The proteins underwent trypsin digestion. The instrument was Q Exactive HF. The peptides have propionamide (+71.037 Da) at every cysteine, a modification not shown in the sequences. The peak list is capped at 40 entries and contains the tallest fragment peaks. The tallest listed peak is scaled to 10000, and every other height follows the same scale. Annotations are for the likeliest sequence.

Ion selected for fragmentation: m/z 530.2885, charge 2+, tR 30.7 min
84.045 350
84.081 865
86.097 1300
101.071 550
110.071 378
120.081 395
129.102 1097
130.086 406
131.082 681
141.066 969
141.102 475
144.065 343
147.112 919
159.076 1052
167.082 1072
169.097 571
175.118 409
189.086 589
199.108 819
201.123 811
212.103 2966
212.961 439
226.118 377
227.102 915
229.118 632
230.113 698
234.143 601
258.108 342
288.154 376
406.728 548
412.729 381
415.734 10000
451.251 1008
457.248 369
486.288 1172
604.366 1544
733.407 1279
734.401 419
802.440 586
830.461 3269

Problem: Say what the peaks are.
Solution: 147.112 is y1, 234.143 is y2, 604.366 is y6, 733.407 is y7, 830.461 is y8, 415.734 is y8++, 451.251 is y9++, 159.076 is b2, 230.113 is b3, 129.102 is y1-H2O, 130.086 is y1-NH3, 406.728 is y8-H2O++, 141.066 is b2-H2O, 212.103 is b3-H2O, 131.082 is a2, 141.102 is int(AP-CO), 169.097 is int(AP), 199.108 is int(PE-CO), 201.123 is int(LS), 227.102 is int(PE), 84.045 is imm. E-H2O, 84.081 is imm. K-NH3, 86.097 is imm. L/I

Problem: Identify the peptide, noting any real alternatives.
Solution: ASAPESGLLSK
Assignment confidence: 0.99
Lower-ranked matches: none found

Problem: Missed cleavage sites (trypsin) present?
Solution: There are none.

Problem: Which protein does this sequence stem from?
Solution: Isochorismatase domain-containing protein 1 (ISOC1, A6QLY4), residues 287 to 297.

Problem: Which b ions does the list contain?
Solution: b2 and b3.

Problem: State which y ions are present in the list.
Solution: y1, y2, y6, y7, y8 and y9.